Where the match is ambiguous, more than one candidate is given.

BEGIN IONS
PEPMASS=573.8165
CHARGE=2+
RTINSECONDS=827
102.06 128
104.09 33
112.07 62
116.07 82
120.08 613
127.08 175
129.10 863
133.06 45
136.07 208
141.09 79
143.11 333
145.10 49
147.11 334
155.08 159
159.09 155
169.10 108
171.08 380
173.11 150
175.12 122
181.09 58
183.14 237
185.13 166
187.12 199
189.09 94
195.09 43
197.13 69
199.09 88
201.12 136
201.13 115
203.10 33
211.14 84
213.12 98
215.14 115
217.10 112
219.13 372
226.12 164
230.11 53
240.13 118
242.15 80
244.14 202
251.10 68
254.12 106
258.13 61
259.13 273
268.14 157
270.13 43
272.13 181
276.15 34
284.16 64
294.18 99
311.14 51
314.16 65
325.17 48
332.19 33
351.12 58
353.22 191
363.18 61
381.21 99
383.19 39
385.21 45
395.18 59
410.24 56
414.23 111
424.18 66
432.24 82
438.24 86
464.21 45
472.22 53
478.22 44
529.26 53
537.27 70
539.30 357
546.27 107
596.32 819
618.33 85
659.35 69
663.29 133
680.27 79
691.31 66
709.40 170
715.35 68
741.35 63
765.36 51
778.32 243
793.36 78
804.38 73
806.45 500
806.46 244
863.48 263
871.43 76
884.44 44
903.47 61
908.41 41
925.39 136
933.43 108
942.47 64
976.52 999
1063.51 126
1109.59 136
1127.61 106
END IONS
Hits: no peptide assigned
Precursor neutral mass: 1145.618 Da

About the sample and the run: The digesting enzyme was trypsin.